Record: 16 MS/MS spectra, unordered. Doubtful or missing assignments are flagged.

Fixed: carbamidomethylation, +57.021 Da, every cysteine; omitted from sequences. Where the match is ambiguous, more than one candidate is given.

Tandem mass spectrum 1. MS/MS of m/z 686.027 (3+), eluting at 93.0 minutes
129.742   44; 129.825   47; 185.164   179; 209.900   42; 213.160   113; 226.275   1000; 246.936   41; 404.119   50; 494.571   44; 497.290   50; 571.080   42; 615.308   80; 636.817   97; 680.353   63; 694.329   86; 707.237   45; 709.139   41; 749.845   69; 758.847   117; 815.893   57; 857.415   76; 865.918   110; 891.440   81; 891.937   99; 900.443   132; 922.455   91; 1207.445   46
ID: VLLTLEDGPSPPEVVTVPR with a calcium ion in place of two protons (+37.947 Da); the site is not settled - tentative, 40%
Peaks accounted for: 185.16 -> a2 | 213.16 -> b2 | 615.31 -> y17+++ | 636.82 -> y12++ | 680.35 -> parent-NH3+++ | 694.33 -> y13++ | 749.85 -> y14-H2O++ | 758.85 -> y14++ | 865.92 -> y16++ | 922.46 -> y17++

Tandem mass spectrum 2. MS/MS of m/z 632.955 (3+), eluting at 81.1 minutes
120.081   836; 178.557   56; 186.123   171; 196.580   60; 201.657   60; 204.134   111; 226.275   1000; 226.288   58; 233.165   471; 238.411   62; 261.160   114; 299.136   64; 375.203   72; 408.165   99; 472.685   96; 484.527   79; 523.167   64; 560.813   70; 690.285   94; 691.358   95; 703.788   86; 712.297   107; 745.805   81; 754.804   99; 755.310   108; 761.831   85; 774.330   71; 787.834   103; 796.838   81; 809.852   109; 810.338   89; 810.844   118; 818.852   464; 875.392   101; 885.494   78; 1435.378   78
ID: FINVSTDEVYGETSLGK and a calcium ion in place of two protons (+37.947 Da), position not fixed by the fragments - tentative, 40%
Peaks accounted for: 120.08 -> immonium F | 186.12 -> y2-H2O | 204.13 -> y2 | 233.17 -> a2 | 261.16 -> b2 | 375.20 -> b3 | 691.36 -> y7 | 703.79 -> y13-NH3++ | 712.30 -> y13++ | 761.83 -> y14++ | 809.85 -> y15-H2O++ | 810.34 -> y15-NH3++ | 810.84 -> y15-NH3++ iso1 | 818.85 -> y15++ | 875.39 -> y16++

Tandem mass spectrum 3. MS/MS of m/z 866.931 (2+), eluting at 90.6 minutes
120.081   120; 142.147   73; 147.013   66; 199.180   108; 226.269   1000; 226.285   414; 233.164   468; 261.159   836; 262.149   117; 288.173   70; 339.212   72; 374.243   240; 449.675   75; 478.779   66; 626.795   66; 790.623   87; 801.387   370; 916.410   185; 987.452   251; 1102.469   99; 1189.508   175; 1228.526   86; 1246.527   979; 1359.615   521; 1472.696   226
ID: FIILGSDAN[Deamidated]NYYVSR - confident, 98%
Modifications: deamidation on N9
Formula: C79H117N19O25
Explained intensity: 69%
Bonds covered: 9 of 14
Stretches of unproven order: F1-I2, N10-V13, S14-R15
Peaks accounted for: 120.08 -> immonium F | 233.16 -> a2 | 261.16 -> b2 | 262.15 -> y2 | 374.24 -> b3 | 801.39 -> y6 | 916.41 -> y7 | 987.45 -> y8 | 1102.47 -> y9 | 1189.51 -> y10 | 1228.53 -> y11-H2O | 1246.53 -> y11 | 1359.62 -> y12 | 1472.70 -> y13

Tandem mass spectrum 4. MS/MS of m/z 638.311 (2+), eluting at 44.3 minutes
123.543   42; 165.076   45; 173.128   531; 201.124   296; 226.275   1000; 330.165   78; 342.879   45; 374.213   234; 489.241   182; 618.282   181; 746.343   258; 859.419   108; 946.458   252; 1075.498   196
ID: SLESLQEN[Deamidated]AQR - fairly confident, 95%
Modifications: deamidation on N8
Formula: C51H86N16O22
Explained intensity: 67%
Bonds covered: 7 of 10
Stretches of unproven order: S1-L2, A9-R11
Peaks accounted for: 173.13 -> a2 | 201.12 -> b2 | 330.17 -> b3 | 374.21 -> y3 | 489.24 -> y4 | 618.28 -> y5 | 746.34 -> y6 | 859.42 -> y7 | 946.46 -> y8 | 1075.50 -> y9

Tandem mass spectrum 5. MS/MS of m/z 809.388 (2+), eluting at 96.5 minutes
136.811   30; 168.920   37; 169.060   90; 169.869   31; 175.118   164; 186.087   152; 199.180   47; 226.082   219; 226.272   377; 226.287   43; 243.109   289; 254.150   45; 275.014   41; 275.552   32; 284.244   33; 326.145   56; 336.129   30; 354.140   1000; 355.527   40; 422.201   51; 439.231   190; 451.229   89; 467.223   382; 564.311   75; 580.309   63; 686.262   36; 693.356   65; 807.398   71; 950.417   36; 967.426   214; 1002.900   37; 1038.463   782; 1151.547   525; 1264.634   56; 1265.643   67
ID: ANGQ[Ammonia-loss]IIACNEIFER - leaning, 70%
Peaks accounted for: 169.06 -> b2-NH3 | 175.12 -> y1 | 186.09 -> b2 | 226.08 -> b3-NH3 | 243.11 -> b3 | 326.15 -> a4 | 336.13 -> b4-H2O | 354.14 -> b4 | 439.23 -> a5 | 451.23 -> y3 | 467.22 -> b5 | 564.31 -> y4 | 580.31 -> b6 | 693.36 -> y5 | 807.40 -> y6 | 967.43 -> y7 | 1038.46 -> y8 | 1151.55 -> y9 | 1264.63 -> y10 | 1265.64 -> y10 iso1

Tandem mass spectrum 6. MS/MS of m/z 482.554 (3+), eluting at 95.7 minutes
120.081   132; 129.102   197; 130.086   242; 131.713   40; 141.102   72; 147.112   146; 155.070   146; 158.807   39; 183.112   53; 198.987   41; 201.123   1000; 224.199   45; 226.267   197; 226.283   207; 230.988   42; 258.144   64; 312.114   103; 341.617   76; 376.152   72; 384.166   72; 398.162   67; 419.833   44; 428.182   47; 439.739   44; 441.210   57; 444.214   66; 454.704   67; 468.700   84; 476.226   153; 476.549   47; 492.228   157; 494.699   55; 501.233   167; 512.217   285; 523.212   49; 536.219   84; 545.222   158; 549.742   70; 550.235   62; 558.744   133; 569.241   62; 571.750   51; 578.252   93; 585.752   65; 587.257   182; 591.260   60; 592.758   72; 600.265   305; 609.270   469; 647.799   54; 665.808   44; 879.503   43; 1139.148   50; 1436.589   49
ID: DLTDAQILDFEK, carrying a calcium ion in place of two protons (+37.947 Da) at an undetermined site - tentative, 40%
Peaks accounted for: 120.08 -> immonium F | 129.10 -> y1-H2O | 130.09 -> y1-NH3 | 147.11 -> y1 | 201.12 -> a2 | 258.14 -> y2-H2O | 444.21 -> y11+++ | 476.55 -> parent-H2O+++ | 549.74 -> y9-H2O++ | 550.24 -> y9-NH3++ | 558.74 -> y9++ | 600.27 -> y10-H2O++ | 609.27 -> y10++ | 665.81 -> y11++

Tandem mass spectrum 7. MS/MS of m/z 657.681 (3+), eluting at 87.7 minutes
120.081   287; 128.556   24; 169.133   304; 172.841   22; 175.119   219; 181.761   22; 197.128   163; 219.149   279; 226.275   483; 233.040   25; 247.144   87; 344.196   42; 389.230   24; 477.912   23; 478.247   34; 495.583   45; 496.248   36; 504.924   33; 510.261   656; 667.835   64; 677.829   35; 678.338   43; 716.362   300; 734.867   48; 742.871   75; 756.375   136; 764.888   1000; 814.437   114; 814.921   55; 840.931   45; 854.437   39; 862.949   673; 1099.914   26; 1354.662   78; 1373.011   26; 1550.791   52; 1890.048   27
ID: FVPVPPEQLQPTNVLDR, carrying a sodium ion in place of a proton (+21.982 Da) at an undetermined site - tentative, 40%
Peaks accounted for: 120.08 -> immonium F | 169.13 -> VP-CO internal | 175.12 -> y1 | 197.13 -> VP internal | 219.15 -> a2 | 247.14 -> b2 | 344.20 -> b3 | 667.84 -> y11++ | 716.36 -> y12++ | 756.38 -> y13-NH3++ | 764.89 -> y13++ | 814.44 -> y7 | 854.44 -> y15-NH3++ | 862.95 -> y15++ | 1550.79 -> b14-H2O

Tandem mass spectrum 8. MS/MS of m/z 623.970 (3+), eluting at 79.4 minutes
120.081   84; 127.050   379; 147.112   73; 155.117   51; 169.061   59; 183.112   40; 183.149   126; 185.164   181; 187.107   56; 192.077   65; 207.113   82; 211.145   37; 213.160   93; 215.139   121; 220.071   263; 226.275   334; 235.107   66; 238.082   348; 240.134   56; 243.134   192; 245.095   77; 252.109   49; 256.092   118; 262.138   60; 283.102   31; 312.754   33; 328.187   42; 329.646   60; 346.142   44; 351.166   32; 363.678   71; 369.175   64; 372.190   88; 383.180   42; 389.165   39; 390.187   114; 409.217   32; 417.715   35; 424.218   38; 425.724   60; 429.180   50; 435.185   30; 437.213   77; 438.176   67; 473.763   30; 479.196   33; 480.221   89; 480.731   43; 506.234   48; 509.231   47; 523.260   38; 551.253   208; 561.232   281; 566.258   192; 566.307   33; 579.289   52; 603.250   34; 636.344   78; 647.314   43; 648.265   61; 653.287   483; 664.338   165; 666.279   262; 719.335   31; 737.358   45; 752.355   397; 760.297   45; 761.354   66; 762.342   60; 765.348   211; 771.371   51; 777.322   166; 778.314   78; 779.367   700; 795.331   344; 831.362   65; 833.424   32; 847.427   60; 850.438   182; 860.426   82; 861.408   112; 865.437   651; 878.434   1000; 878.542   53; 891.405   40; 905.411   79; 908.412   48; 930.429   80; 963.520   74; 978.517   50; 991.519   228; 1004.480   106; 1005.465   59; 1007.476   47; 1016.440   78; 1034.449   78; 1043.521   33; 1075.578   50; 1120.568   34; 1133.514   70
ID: FSPM[Oxidation]TTNPIIVSGGW[Trp->Kynurenin]DK - fairly confident, 85%
Modifications: oxidation on M4 and oxidation to kynurenine on W15
Formula: C83H128N20O27S
Explained intensity: 28%
Bonds covered: 11 of 16
Stretches of unproven order: F1-S2, P3-M4, T5-N7, G14-W15
Peaks accounted for: 120.08 -> immonium F | 147.11 -> y1 | 207.11 -> a2 | 235.11 -> b2 | 262.14 -> y2 | 346.14 -> PM[Oxidation]T internal | 424.22 -> y8-H2O++ | 435.19 -> y3-NH3 | 479.20 -> b4 | 509.23 -> y4 | 561.23 -> PM[Oxidation]TTN internal | 566.26 -> y5 | 653.29 -> y6 | 752.36 -> y7 | 777.32 -> b7-H2O | 795.33 -> b7 | 847.43 -> y8-H2O | 865.44 -> y8 | 978.52 -> y9 | 1005.47 -> b9 | 1075.58 -> y10

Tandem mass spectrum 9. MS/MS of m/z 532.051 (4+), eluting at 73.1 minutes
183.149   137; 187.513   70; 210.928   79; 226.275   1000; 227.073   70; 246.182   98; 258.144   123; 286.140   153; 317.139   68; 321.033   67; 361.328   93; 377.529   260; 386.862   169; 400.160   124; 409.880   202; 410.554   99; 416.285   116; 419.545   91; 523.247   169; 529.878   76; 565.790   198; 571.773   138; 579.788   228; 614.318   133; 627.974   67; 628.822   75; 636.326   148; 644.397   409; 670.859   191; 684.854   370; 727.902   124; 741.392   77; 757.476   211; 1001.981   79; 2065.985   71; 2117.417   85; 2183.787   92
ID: DFHHEGKPIPPLLIN[Deamidated]GLVK - leaning, 70%
Peaks accounted for: 246.18 -> y2 | 286.14 -> IN[Deamidated]G internal | 386.86 -> b10+++ | 400.16 -> b3 | 416.29 -> y4 | 579.79 -> b10++ | 644.40 -> y6 | 684.85 -> b12++ | 741.39 -> b13++ | 757.48 -> y7

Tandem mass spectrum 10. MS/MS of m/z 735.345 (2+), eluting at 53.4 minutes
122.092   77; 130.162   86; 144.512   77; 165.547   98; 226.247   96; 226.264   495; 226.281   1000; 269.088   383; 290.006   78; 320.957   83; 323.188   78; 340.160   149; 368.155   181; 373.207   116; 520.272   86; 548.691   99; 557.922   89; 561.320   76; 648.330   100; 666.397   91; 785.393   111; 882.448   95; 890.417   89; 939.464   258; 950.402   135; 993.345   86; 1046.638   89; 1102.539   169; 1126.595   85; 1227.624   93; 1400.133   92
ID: GN[Ammonia-loss]NVYGPHQFPEK - doubtful, 35% / GNN[Ammonia-loss]VYGPHQFPEK - doubtful, 35%
Peaks accounted for for the leading candidate: 269.09 -> b3 | 340.16 -> a4 | 368.16 -> b4 | 373.21 -> y3 | 520.27 -> y4 | 648.33 -> y5 | 785.39 -> y6 | 882.45 -> y7 | 939.46 -> y8 | 950.40 -> b9 | 1102.54 -> y9

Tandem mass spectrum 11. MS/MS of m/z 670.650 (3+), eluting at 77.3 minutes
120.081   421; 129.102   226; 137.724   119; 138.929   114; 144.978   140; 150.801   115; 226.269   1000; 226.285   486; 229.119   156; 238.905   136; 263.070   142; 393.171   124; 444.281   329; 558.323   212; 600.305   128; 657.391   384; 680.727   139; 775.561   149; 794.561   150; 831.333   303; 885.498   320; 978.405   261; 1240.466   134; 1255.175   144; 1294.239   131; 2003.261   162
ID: KVEEDDN[Deamidated]FM[Oxidation]DLVNPVTK - fairly confident, 85%
Modifications: deamidation on N7 and oxidation on M9
Formula: C86H136N20O33S
Explained intensity: 42%
Bonds covered: 7 of 16
Stretches of unproven order: K1-N7, P14-K17
Peaks accounted for: 120.08 -> immonium F | 129.10 -> y1-H2O | 444.28 -> y4 | 558.32 -> y5 | 657.39 -> y6 | 831.33 -> b7 | 885.50 -> y8 | 978.41 -> b8 | 1240.47 -> b10

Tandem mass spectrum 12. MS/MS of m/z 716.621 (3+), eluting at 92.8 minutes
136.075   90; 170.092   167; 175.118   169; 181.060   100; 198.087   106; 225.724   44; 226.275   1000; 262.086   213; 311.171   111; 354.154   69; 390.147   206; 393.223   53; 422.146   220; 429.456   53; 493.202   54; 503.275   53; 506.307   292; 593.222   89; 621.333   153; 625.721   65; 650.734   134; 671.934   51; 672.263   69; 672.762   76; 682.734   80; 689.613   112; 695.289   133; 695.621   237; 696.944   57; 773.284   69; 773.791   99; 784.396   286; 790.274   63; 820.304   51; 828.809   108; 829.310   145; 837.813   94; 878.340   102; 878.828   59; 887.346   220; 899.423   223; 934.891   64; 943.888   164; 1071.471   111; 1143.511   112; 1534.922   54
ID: NM[Oxidation]LVESDYAGDDYDLFAR with a calcium ion in place of two protons (+37.947 Da) (unlocalised) - fairly confident, 90%
Peaks accounted for: 136.08 -> immonium Y | 175.12 -> y1 | 198.09 -> b2-CH4SO | 262.09 -> b2 | 311.17 -> y5++ | 393.22 -> y3 | 506.31 -> y4 | 621.33 -> y5 | 695.29 -> parent-CH4SO+++ | 695.62 -> parent-CH4SO+++ iso1 | 773.28 -> y13++ | 773.79 -> y13++ iso1 | 784.40 -> y6 | 828.81 -> y14-H2O++ | 829.31 -> y14-H2O++ iso1 | 837.81 -> y14++ | 878.34 -> y15-H2O++ | 878.83 -> y15-NH3++ | 887.35 -> y15++ | 899.42 -> y7 | 934.89 -> y16-H2O++ | 943.89 -> y16++ | 1071.47 -> y9

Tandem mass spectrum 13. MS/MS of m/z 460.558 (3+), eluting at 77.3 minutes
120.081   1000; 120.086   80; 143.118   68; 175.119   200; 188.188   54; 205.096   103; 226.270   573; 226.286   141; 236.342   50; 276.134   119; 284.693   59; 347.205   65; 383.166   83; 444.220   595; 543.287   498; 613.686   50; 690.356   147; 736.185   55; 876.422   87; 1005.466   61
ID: FGAVEDAFVAT[Dehydrated]DR - tentative, 60% / FGAVEDAFVATD[Dehydrated]R - doubtful, 30%
Peaks accounted for for the leading candidate: 120.08 -> immonium F | 175.12 -> y1 | 205.10 -> b2 | 276.13 -> b3 | 444.22 -> y4 | 543.29 -> y5 | 690.36 -> y6 | 876.42 -> y8 | 1005.47 -> y9

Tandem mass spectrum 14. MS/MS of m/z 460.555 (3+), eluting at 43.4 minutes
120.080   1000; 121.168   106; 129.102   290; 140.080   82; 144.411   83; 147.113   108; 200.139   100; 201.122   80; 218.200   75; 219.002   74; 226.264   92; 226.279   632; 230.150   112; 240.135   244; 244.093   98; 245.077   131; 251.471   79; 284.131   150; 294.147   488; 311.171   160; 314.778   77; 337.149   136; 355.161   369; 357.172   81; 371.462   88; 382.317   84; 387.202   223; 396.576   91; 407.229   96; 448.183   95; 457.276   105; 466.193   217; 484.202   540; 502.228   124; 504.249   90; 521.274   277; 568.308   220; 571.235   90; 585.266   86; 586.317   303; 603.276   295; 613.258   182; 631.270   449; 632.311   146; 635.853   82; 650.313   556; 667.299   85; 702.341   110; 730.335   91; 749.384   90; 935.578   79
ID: [Glu->pyro-Glu]-EKDEFVENIM[Oxidation]K - leaning, 75%
Peaks accounted for: 120.08 -> immonium F | 129.10 -> y1-H2O | 147.11 -> y1 | 230.15 -> y2-CH4SO | 240.14 -> b2 | 244.09 -> EN internal | 245.08 -> DE internal | 294.15 -> y2 | 337.15 -> b3-H2O | 355.16 -> b3 | 407.23 -> y3 | 457.28 -> y4-CH4SO | 466.19 -> b4-H2O | 484.20 -> b4 | 504.25 -> y4-NH3 | 521.27 -> y4 | 586.32 -> y5-CH4SO | 603.28 -> a5 | 613.26 -> b5-H2O | 631.27 -> b5 | 632.31 -> y5-H2O | 650.31 -> y5 | 702.34 -> a6 | 730.34 -> b6 | 749.38 -> y6

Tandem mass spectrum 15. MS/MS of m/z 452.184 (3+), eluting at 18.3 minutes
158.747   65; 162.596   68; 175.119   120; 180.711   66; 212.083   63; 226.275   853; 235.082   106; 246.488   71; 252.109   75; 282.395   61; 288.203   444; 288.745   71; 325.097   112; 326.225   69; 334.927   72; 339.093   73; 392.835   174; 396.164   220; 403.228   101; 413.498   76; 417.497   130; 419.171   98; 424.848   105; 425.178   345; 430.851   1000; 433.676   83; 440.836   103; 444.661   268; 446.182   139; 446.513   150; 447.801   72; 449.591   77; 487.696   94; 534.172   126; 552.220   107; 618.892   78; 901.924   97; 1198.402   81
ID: NHEEEM[Oxidation]KDLR plus a calcium ion in place of two protons (+37.947 Da), site not determined - fairly confident, 90%
Peaks accounted for: 175.12 -> y1 | 235.08 -> b2-NH3 | 252.11 -> b2 | 288.20 -> y2 | 339.09 -> b5++ | 403.23 -> y3 | 430.85 -> parent-CH4SO+++ | 446.18 -> parent-H2O+++ | 446.51 -> parent-NH3+++ | 487.70 -> y7++ | 534.17 -> b8++ | 552.22 -> y8++

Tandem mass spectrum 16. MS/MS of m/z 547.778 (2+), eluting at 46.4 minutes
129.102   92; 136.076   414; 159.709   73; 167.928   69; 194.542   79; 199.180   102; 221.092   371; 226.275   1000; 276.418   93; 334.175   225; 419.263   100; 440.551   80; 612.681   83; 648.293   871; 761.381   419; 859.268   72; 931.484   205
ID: YGLIGQN[Deamidated]GSGK - fairly confident, 85% / YGLIGQ[Deamidated]NGSGK - doubtful, 5%
Modifications: deamidation on N7
Formula: C47H75N13O17
Explained intensity: 60%
Bonds covered: 4 of 10
Stretches of unproven order: G5-K11
Peaks accounted for for the leading candidate: 129.10 -> y1-H2O | 136.08 -> immonium Y | 221.09 -> b2 | 334.18 -> b3 | 648.29 -> y7 | 761.38 -> y8 | 931.48 -> y10

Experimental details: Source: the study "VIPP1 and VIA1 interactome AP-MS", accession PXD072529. The study covers Synechocystis sp. PCC 6803 and Chlamydomonas reinhardtii. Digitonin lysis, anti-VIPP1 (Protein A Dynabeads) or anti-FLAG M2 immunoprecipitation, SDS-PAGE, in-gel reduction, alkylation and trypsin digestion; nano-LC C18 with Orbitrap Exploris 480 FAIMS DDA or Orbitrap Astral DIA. The proteins underwent trypsin digestion. Tandem mass spectra were obtained by HCD.